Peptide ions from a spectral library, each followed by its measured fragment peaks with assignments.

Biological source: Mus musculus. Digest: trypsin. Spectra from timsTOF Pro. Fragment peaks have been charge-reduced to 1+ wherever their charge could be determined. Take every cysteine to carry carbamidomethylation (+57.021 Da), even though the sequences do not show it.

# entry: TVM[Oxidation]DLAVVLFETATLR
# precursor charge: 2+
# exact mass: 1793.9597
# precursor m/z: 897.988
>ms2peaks
245.060,"11";
246.061,"16";
247.110,"41" "int(VM[Oxidation])";
275.105,"24";
280.096,"26";
285.160,"15";
288.130,"13";
288.201,"21" "y2";
312.153,"25";
330.145,"29" "b3-H2O";
348.157,"132" "b3";
350.151,"17";
353.178,"15";
362.135,"84" "int(VM[Oxidation]D)";
376.155,"197" "int(M[Oxidation]DL)";
389.252,"66" "y3";
399.186,"24" "b4-CH4SO";
399.223,"45" "int(DLAV)";
429.188,"45";
445.175,"52" "b4-H2O";
447.187,"148" "int(M[Oxidation]DLA)";
459.191,"47";
460.287,"62" "y4";
463.184,"431" "b4";
465.179,"56";
475.220,"60" "int(VM[Oxidation]DL)";
482.260,"58";
503.213,"57";
530.228,"50";
530.263,"47";
546.261,"153";
548.273,"230" "a5";
558.258,"218" "b5-H2O";
560.259,"59";
561.333,"211" "y5";
576.268,"427" "b5";
611.282,"58";
617.330,"65";
619.310,"75" "a6";
629.296,"396" "b6-H2O";
634.292,"38";
645.331,"66";
646.331,"71";
647.305,"487" "b6";
682.375,"67" "b7-CH4SO";
690.377,"359" "y6";
701.356,"49";
718.384,"44";
728.364,"150" "b7-H2O";
730.364,"39";
732.396,"27";
744.398,"30";
746.376,"370" "b7";
748.391,"18";
759.410,"30";
792.426,"12";
828.437,"17";
829.318,"12";
837.444,"739" "y7";
841.449,"11";
845.444,"92" "b8";
848.470,"18";
859.459,"18";
867.465,"13";
875.897,"15";
900.972,"20";
940.520,"33" "b9-H2O";
948.446,"12";
950.530,"878" "y8";
958.532,"15" "b9";
959.525,"27";
1006.521,"16";
1049.599,"1000" "y9";
1060.576,"16";
1105.515,"12";
1148.667,"562" "y10";
1176.111,"13";
1177.715,"12";
1179.964,"26";
1219.702,"527" "y11";
1227.060,"20";
1305.908,"14";
1319.891,"13";
1332.022,"11";
1332.787,"33" "y12";
1346.380,"18";
1361.024,"14";
1369.250,"16";
1426.701,"11";
1447.813,"47" "y13";
1453.522,"23";
1457.925,"40";
1476.106,"16";
1485.437,"15";
1530.845,"16" "y14-CH4SO";
1540.768,"10";
1575.823,"21";
1730.971,"44";
1775.955,"42";
2352.333,"40"
//
ID confidence: confident, 99%